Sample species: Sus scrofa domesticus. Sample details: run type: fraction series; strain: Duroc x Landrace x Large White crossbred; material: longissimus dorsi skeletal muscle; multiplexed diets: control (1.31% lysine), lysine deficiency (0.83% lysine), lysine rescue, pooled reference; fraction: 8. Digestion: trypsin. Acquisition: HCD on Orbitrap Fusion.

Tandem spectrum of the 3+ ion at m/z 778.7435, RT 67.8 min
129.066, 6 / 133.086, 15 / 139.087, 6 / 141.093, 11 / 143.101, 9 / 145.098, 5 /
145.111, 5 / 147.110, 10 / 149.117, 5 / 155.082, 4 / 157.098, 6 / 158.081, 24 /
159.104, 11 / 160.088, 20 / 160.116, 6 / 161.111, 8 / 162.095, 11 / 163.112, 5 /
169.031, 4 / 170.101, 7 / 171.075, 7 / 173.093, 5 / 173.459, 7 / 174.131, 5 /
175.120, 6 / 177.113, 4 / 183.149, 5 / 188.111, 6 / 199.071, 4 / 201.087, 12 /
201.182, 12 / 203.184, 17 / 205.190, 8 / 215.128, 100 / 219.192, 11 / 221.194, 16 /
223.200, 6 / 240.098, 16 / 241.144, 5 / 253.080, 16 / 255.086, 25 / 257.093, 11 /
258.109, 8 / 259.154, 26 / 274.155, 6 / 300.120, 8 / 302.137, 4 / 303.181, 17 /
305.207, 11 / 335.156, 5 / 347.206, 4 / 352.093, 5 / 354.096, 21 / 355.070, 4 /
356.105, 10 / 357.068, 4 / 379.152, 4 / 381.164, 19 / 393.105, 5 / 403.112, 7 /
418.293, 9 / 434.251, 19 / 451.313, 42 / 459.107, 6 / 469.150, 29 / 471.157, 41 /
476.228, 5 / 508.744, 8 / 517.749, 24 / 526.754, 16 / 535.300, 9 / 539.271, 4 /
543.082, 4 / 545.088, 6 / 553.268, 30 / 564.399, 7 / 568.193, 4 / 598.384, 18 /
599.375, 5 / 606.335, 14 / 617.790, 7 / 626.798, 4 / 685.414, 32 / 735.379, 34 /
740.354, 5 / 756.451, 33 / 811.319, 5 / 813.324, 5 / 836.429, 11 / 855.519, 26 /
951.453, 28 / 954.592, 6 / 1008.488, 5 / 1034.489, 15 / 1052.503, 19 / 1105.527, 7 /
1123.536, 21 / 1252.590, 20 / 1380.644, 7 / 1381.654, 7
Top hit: [+304.2054]-ETAETDTAEQVVASFK[+304.2054]
Match confidence: 99%
Not ruled out: none in contention
Modifications: an iTRAQ 8-plex tag on the N-terminus and an iTRAQ 8-plex tag on K16
Chemical formula: C87[13C]14H164N24[15N]2O36
Calculated mass: 2333.2212 Da
Share of listed intensity explained: 29%
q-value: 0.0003
Neutral mass: 2333.209 Da
Order not shown by the fragments: none
Assigned peaks: 451.313 -> y1 | 735.379 -> b4 | 756.451 -> y4 | 685.414 -> y3 | 951.453 -> b6 | 855.519 -> y5 | 1123.536 -> b8 | 1252.590 -> b9 | 1052.503 -> b7 | 434.251 -> b1 | 598.384 -> y2 | 1034.489 -> b7-18 | 606.335 -> b3 | 836.429 -> b5 | 535.300 -> b2 | 1105.527 -> b8-18 | 1381.654 -> b10 13C | 1380.644 -> b10 | 954.592 -> y6